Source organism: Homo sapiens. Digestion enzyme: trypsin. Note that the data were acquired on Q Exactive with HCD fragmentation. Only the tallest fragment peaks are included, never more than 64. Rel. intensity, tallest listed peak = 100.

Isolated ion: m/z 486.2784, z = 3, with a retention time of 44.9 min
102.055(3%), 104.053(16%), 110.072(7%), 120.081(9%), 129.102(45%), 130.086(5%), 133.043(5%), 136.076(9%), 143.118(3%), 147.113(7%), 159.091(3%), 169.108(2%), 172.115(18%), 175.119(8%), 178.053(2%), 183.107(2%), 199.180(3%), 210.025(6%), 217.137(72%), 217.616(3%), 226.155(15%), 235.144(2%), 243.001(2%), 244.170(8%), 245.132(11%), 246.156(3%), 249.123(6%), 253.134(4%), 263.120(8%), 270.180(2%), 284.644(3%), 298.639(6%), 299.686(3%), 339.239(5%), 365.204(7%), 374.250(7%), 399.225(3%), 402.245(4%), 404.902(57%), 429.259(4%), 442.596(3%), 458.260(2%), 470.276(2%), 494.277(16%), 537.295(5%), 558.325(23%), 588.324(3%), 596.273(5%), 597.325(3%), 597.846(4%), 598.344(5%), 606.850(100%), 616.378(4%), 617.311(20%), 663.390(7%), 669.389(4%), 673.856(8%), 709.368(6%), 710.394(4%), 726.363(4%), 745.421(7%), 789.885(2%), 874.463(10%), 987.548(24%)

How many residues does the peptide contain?
Residues: 12.

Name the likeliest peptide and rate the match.
MLPKLEEELKAR (secure)

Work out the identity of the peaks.
102.055: E immonium
104.053: M immonium
175.119: y1
217.137: a2
226.155: int(PK)
244.170: y4(2+)
245.132: b2
246.156: y2
299.686: y5-H2O(2+)
339.239: int(LPK)
374.250: y3
404.902: y10(3+)
442.596: y11(3+)
470.276: b4
494.277: y8(2+)
558.325: y9(2+)
597.325: int(PKLEE)
597.846: y10-H2O(2+)
598.344: y10-H2O(2+) 13C
606.850: y10(2+)
616.378: y5
663.390: y11(2+)
726.363: int(PKLEEE)
745.421: y6
874.463: y7
987.548: y8